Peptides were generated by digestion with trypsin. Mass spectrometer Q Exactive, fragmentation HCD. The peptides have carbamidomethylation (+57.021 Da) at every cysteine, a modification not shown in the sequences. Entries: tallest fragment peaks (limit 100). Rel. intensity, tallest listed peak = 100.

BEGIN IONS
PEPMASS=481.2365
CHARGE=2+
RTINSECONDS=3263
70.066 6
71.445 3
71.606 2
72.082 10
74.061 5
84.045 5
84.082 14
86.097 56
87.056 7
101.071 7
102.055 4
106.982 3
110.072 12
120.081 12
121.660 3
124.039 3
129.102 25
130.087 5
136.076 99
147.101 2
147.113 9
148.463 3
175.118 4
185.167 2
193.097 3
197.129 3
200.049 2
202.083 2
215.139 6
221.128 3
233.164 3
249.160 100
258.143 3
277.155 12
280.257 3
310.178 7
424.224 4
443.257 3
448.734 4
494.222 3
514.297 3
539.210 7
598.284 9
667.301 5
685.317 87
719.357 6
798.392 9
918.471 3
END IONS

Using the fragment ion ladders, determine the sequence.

For precursor m/z 481.2365 and charge 2+: neutral mass 960.458 Da.

In the y series, reading runs from the C-terminus and begins at water plus a proton (19.018):
y1 147.113: +128.095 = K
y2 310.178: +163.065 = Y
y3 424.224: +114.046 = N
y5 598.284: +174.060 = tentatively S + S
y6 685.317: +87.033 = S
y7 798.392: +113.075 = L/I
MH+ exceeds the last y ion by 163.07, corresponding to Y

Result: YLS[gap 174.060]NYK, incomplete where a mass is shown. Leu and Ile weigh the same, so both are written L.

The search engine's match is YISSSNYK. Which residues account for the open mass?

SS weighs 174.064, for the gap of 174.060.
Total: 960.455 Da calculated, 960.458 Da from the precursor.

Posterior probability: 0.99
Interpreted peaks:
ion	m/z
y1	147.11
y2	310.18
y3	424.22
y5	598.28
y6	685.32
y7	798.39
b2	277.16
y1-H2O	129.10
y1-NH3	130.09
y4-NH3	494.22
y6-H2O	667.30
a2	249.16
internal SN	202.08
K-NH3 immonium	84.08
L/I immonium	86.10
N immonium	87.06
Y immonium	136.08